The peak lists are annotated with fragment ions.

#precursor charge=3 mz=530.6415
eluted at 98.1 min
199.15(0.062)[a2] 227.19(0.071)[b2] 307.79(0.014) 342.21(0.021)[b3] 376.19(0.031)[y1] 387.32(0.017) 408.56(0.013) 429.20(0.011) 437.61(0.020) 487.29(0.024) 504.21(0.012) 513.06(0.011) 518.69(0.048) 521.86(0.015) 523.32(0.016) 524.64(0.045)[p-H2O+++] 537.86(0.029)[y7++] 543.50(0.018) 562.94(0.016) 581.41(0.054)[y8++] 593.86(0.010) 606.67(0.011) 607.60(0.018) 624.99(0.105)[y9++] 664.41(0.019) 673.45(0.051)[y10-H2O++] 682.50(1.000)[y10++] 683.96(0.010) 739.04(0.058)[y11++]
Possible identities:
- LLDSSTVTHLFK[+229.1629]: confident, 99%
Modifications: a TMT 6/10/11-plex tag on K12
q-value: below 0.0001
Organism: Homo sapiens
Measured neutral mass: 1588.903 Da
Stretches of unproven order: T6-F11

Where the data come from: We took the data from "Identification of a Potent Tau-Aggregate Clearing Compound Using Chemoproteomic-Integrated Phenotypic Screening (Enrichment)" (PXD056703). Origin (species): Homo sapiens. Experimental condition: strain: SH-SY5Y; material: cell lysate; extract: streptavidin enrichment of probe-labelled proteins. Proteins were digested with trypsin. Instrument: Orbitrap Fusion Lumos (fragmentation by CID). Fragment tolerance: 0.5 m/z.